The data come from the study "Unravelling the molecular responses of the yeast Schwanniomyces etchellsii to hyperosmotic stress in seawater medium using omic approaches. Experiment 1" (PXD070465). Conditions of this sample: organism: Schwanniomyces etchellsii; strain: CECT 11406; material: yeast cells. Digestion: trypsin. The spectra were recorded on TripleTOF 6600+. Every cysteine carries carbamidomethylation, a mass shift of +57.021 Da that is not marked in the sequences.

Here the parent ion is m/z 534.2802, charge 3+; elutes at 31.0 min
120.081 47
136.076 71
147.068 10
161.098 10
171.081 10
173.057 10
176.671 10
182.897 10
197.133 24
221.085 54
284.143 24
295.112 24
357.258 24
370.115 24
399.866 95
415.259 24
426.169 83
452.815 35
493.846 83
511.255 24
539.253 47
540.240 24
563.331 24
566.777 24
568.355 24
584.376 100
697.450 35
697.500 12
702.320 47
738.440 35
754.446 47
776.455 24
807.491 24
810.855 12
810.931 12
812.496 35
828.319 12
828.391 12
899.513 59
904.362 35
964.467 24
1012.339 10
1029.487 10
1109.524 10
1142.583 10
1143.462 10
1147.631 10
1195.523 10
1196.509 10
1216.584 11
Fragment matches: y5 at 584.376 | y6 at 697.450 | y7 at 812.496 | y8 at 899.513 | b3 at 426.169 | b4 at 539.253 | b5 at 702.320 | b7 at 904.362 | a4 at 511.255 | imm F at 120.081 | imm Y at 136.076
Sequence: FYDIYSDLQVPIK (99%)
Mods: none
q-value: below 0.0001
Neutral mass: 1599.819 Da